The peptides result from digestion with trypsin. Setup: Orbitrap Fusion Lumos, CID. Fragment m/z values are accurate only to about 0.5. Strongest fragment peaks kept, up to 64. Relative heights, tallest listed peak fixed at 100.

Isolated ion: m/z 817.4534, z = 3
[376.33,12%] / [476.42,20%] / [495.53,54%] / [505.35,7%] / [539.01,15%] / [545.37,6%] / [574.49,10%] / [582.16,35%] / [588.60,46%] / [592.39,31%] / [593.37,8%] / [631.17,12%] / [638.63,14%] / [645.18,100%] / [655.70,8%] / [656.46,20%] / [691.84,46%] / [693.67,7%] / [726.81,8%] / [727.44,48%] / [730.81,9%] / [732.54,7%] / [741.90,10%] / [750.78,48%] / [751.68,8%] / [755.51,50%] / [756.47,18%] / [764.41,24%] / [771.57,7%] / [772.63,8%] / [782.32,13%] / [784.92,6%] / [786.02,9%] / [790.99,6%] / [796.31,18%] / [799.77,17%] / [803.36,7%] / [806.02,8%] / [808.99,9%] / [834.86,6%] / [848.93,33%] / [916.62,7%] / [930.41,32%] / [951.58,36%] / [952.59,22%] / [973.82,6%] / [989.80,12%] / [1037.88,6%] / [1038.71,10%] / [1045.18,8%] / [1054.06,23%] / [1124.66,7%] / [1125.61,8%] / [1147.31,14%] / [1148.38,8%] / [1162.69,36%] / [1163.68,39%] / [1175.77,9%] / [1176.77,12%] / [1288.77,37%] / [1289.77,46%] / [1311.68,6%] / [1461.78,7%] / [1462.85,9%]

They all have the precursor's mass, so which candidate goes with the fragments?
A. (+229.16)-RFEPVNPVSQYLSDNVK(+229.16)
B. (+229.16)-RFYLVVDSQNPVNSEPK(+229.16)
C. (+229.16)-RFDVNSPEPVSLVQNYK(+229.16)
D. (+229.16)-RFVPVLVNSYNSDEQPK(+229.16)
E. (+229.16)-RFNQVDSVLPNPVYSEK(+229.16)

E, namely (+229.16)-RFNQVDSVLPNPVYSEK(+229.16). b and y ions matched: 4 for A, 7 for B, 7 for C, 6 for D and 23 for E.

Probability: 99%
Labelled peaks:
645.18 → b9^2
495.53 → b6^2
755.51 → y4
750.78 → b11^2
588.60 → b8^2
1288.77 → b9
951.58 → y6
1162.69 → y8
582.16 → y8^2
848.93 → b13^2
930.41 → b14^2
592.39 → y3
952.59 → y6 13C
476.42 → y6^2
756.47 → y4 13C
539.01 → b7^2
638.63 → y9^2
376.33 → y1
741.90 → b11-17^2 or b11-18^2
1175.77 → b8
593.37 → y3 13C
693.67 → b10^2
1461.78 → y11
973.82 → b15^2